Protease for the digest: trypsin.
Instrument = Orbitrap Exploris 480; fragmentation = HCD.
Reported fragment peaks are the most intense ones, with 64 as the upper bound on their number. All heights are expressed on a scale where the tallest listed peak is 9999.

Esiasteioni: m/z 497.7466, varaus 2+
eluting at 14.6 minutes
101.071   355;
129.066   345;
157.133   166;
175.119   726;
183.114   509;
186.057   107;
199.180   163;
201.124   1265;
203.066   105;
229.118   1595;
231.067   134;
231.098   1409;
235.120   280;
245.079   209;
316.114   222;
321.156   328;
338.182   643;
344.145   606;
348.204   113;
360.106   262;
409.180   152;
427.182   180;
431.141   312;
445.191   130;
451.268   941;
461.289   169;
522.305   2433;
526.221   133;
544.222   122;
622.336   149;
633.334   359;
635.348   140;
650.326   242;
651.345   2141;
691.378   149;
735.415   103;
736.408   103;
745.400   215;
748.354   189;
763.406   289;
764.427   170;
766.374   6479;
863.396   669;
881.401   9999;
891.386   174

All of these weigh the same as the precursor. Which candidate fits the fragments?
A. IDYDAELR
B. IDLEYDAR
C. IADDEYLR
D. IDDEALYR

D, i.e. IDDEALYR.

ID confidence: 0.99
Fragment ions: 175.12 [y1], 338.18 [y2], 451.27 [y3], 522.31 [y4], 651.35 [y5], 766.37 [y6], 881.40 [y7], 229.12 [b2], 344.15 [b3], 544.22 [b5], 321.16 [y2-NH3], 633.33 [y5-H2O], 863.40 [y7-H2O], 201.12 [a2], 245.08 [internal-DE], 316.11 [internal-DEA], 360.11 [internal-DDE], 431.14 [internal-DDEA]